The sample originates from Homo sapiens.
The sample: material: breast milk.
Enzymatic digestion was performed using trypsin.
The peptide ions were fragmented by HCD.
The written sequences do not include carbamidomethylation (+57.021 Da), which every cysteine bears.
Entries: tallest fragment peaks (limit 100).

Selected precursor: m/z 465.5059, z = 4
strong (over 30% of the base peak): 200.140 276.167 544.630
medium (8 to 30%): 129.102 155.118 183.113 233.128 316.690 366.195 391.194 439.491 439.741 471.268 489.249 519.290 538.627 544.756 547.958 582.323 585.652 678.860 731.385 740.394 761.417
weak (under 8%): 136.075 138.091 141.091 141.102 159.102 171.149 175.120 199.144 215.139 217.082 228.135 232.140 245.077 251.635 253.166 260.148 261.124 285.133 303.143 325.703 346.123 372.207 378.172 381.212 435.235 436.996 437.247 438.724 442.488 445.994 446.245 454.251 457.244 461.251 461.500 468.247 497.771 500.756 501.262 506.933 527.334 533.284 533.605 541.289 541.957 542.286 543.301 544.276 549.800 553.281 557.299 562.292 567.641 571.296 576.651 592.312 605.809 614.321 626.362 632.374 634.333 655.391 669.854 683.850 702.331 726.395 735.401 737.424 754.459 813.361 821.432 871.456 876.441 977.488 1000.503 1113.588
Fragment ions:
175.120	y1
276.167	y2
391.194	y3
519.290	y4
260.148	y4^2+
632.374	y5
316.690	y5^2+
761.417	y6
381.212	y6^2+
876.441	y7
438.724	y7^2+
977.488	y8
489.249	y8^2+
553.281	y9^2+
506.933	y12^3+
544.630	y13^3+
582.323	y14^3+
436.996	y14^4+
228.135	b2
626.362	b5
754.459	b6
549.800	b9^2+
614.321	b10^2+
251.635	y4-17^2+
372.207	y6-18^2+
544.276	y9-18^2+
541.289	b9-17^2+
605.809	b10-17^2+
726.395	b12-17^2+
200.140	a2
461.251	precursor-17^4+
217.082	int TD
245.077	int DE
346.123	int TDE
527.334	int LREK
437.247	y14^4+ M+1
461.500	precursor-17^4+ M+1
Interpretation: NILREKQTDEIKDTR, probability 0.99
Molecular formula: C77H135N25O28
Calculated mass: 1857.9908 Da
Error: +2.0 ppm
Matched intensity: 54%
Cleavages seen: 13 of 14
Protein's organism: Homo sapiens
Stretches of unproven order: R4-E5